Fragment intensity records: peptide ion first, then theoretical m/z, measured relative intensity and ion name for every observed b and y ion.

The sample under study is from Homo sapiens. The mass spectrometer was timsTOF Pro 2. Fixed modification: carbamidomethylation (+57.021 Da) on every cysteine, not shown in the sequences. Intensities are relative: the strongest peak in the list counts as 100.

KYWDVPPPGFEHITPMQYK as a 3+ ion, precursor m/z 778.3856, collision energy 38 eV
```text
> 292.166 / 28.6 <b2>
> 384.191 / 15.3 <y6++>
> 438.235 / 21.6 <y3>
> 478.245 / 27.1 <b3>
> 509.263 / 51.0 <y8++>
> 520.764 / 27.8 <b9++>
> 569.275 / 22.4 <y4>
> 573.784 / 26.9 <y9++>
> 593.272 / 18.2 <b4>
> 594.298 / 17.3 <b10++>
> 666.328 / 49.6 <y5>
> 692.340 / 100.0 <b5>
> 724.356 / 20.6 <y12++>
> 727.349 / 16.7 <b12++>
> 767.376 / 19.3 <y6>
> 772.882 / 64.3 <y13++>
> 783.891 / 20.3 <b13++>
> 789.393 / 23.5 <b6>
> 821.408 / 91.7 <y14++>
> 834.414 / 18.2 <b14++>
> 870.943 / 13.1 <y15++>
> 880.460 / 18.1 <y7>
> 882.941 / 23.6 <b15++>
> 886.446 / 7.3 <b7>
> 928.456 / 31.4 <y16++>
> 948.461 / 18.1 <b16++>
> 1012.490 / 16.8 <b17++>
> 1017.519 / 12.5 <y8>
> 1021.496 / 15.6 <y17++>
> 1040.520 / 17.8 <b9>
> 1094.022 / 18.1 <b18++>
> 1103.027 / 13.1 <y18++>
> 1146.561 / 11.4 <y9>
> 1187.588 / 14.1 <b10>
> 1293.630 / 14.1 <y10>
> 1316.631 / 25.0 <b11>
> 1350.651 / 6.3 <y11>
> 1447.704 / 8.3 <y12>
> 1544.757 / 9.4 <y13>
```

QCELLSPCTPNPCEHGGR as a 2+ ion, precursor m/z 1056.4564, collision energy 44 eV
```text
> 418.139 / 59.4 <b3>
> 555.263 / 54.3 <y5>
> 644.307 / 36.2 <b5>
> 731.339 / 100.0 <b6>
> 812.347 / 100.0 <y7>
> 1023.443 / 65.2 <y9>
> 1381.574 / 22.5 <y12>
> 1468.606 / 73.9 <y13>
```

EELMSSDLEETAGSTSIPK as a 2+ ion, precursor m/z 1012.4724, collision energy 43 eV
```text
> 244.166 / 71.0 <y2>
> 259.092 / 72.4 <b2>
> 372.177 / 67.4 <b3>
> 444.282 / 69.7 <y4>
> 503.217 / 51.1 <b4>
> 545.329 / 65.1 <y5>
> 590.249 / 100.0 <b5>
> 632.361 / 81.4 <y6>
> 677.281 / 38.9 <b6>
> 689.383 / 81.0 <y7>
> 760.420 / 87.4 <y8>
> 792.308 / 38.5 <b7>
> 861.468 / 36.6 <y9>
> 905.392 / 44.3 <b8>
> 990.510 / 27.1 <y10>
> 1034.435 / 60.6 <b9>
> 1119.553 / 44.3 <y11>
> 1163.477 / 23.1 <b10>
> 1232.637 / 34.4 <y12>
> 1434.696 / 34.8 <y14>
> 1521.728 / 6.3 <y15>
```

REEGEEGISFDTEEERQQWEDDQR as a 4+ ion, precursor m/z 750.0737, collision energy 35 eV
```text
> 303.178 / 19.2 <y2>
> 331.641 / 40.1 <y5++>
> 394.164 / 31.9 <b7++>
> 415.194 / 24.8 <b3>
> 418.204 / 31.7 <y3>
> 450.707 / 44.3 <b8++>
> 472.215 / 18.5 <b4>
> 494.223 / 30.7 <b9++>
> 601.258 / 25.5 <b5>
> 630.789 / 15.5 <y9++>
> 662.274 / 17.7 <y5>
> 675.794 / 19.4 <b12++>
> 695.311 / 22.6 <y10++>
> 730.300 / 12.7 <b6>
> 759.832 / 15.1 <y11++>
> 787.322 / 100.0 <b7>
> 824.353 / 27.7 <y12++>
> 848.353 / 16.1 <y6>
> 874.877 / 57.2 <y13++>
> 900.406 / 43.5 <b8>
> 932.391 / 46.3 <y14++>
> 987.438 / 25.0 <b9>
> 1011.438 / 16.5 <b17++>
> 1049.441 / 34.6 <y16++>
> 1199.015 / 23.1 <y19++>
> 1479.623 / 8.7 <b13>
```

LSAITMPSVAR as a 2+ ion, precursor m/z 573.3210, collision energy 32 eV
```text
> 529.309 / 25.5 <y5>
> 660.350 / 65.5 <y6>
> 714.385 / 37.4 <b7>
> 761.397 / 100.0 <y7>
> 874.482 / 55.4 <y8>
> 945.519 / 40.6 <y9>
> 1032.551 / 36.3 <y10>
```